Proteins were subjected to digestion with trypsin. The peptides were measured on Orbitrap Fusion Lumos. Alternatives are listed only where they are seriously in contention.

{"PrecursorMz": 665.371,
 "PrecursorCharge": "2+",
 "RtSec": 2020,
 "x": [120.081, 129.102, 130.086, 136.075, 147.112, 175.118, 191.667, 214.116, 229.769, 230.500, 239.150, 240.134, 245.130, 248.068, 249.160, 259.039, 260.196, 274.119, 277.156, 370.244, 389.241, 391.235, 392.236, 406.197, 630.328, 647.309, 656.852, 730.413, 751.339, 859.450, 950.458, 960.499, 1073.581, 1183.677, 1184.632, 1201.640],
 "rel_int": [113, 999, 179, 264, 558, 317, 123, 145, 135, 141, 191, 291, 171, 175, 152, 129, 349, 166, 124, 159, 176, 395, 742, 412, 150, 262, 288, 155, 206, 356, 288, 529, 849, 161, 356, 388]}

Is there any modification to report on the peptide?
No reportable modification.

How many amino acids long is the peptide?
Length: 11 residues.

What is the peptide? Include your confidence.
KQLTEELQNVK, 99%

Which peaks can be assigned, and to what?
147.112 y_1+, 730.413 y_6+, 859.450 y_7+, 960.499 y_8+, 1073.581 y_9+, 1201.640 y_10+, 370.244 b_3+, 129.102 y_1-H2O+, 130.086 y_1-NH3+, 239.150 b_2-H2O+, 240.134 b_2-NH3+, 656.852 prec-NH3++, 214.116 int NV

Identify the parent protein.
Syntaxin-binding protein 4 (STXBP4, Q6ZWJ1), residues 326 to 336.

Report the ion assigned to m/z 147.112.
mz=147.112; ion=y_1+; description=the last residue (K), charge 1+